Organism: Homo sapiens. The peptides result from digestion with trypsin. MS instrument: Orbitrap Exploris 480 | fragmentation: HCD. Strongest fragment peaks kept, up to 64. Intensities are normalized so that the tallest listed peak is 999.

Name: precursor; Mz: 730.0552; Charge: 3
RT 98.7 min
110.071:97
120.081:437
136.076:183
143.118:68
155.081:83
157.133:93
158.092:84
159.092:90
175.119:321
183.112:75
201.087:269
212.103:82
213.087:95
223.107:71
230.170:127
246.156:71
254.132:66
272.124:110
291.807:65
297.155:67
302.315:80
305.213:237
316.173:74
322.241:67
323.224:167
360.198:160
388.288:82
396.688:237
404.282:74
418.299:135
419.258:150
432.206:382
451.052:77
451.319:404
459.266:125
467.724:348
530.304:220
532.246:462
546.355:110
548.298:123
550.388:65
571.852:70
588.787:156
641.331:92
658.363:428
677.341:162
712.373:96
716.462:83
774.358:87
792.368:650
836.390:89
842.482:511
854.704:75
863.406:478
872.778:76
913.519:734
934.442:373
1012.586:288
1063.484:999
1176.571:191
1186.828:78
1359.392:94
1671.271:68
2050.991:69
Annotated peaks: 158.092 = y1-NH3, 175.119 = y1, 201.087 = AE internal, 246.156 = y2, 272.124 = AAE internal, 305.213 = intact tag, 360.198 = y3, 419.258 = b1, 459.266 = y4, 530.304 = y5, 548.298 = b2, 641.331 = y6-NH3, 658.363 = y6, 677.341 = b3, 712.373 = y7-NH3, 774.358 = b4-H2O, 792.368 = b4, 842.482 = y8, 863.406 = b5, 913.519 = y9, 934.442 = b6, 1012.586 = y10, 1063.484 = b7, 1176.571 = b8
First choice: [TMTpro]-NEEDAAELVALAQAVNAR
Confidence: 99%
Alternatives: none
Chemical formula: C86[13C]7H155N25[15N]2O33 | Calculated monoisotopic mass: 2187.1456 Da | Mass error: -0.8 ppm | Share of listed intensity explained: 57% | Backbone bonds with an ion: 16 of 17 | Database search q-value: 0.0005 | Organism: Homo sapiens | Residues whose order the peaks leave open: L11-A12